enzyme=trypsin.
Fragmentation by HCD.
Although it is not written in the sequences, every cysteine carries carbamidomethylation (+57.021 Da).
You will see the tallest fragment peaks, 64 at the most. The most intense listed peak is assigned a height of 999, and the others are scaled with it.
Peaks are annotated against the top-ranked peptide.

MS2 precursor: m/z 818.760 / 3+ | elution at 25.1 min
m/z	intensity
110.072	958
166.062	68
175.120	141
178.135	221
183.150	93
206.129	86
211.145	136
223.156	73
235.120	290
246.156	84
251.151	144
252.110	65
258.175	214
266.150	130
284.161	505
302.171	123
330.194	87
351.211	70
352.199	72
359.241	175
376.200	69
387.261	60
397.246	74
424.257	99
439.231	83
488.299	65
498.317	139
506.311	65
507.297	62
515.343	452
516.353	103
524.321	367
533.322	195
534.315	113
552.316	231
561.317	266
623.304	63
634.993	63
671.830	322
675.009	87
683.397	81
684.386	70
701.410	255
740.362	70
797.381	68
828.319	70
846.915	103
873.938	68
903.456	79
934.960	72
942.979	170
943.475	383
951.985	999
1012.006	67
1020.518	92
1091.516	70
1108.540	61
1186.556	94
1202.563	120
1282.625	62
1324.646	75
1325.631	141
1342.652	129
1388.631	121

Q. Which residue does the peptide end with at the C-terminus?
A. Arginine, symbol R.

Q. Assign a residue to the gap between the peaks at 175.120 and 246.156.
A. They sit 71.036 apart, and that matches alanine (A) (residue mass 71.037).

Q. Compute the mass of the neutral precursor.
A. 2453.258 Da, calculated as (m/z − 1.00728) × 3.

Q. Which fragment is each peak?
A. 110.072 (immonium H); 175.120 (y1); 183.150 (internal PI-CO); 211.145 (internal PI); 223.156 (internal LH-CO); 235.120 (internal HP); 246.156 (y2); 251.151 (internal LH); 252.110 (internal NH); 258.175 (y4++); 284.161 (b3-H2O); 302.171 (b3); 351.211 (y6++); 352.199 (internal TLH); 397.246 (b4-H2O); 424.257 (internal PIVN); 439.231 (internal STLH); 498.317 (y4-NH3); 515.343 (y4); 524.321 (a5); 552.316 (b5); 561.317 (internal PIVNH); 623.304 (y10++); 671.830 (y11++); 683.397 (y6-H2O); 684.386 (y6-NH3); 701.410 (y6); 740.362 (y12++); 797.381 (y13++); 846.915 (y14++); 903.456 (y15++); 942.979 (y16-H2O++); 943.475 (y16-NH3++); 951.985 (y16++); 1012.006 (y17-NH3++); 1020.518 (y17++); 1091.516 (y9-NH3); 1108.540 (y9); 1324.646 (y11-H2O); 1325.631 (y11-NH3); 1342.652 (y11)

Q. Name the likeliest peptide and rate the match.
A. LSTLHPIVNHPHYEDADLRAR
Match confidence: 99%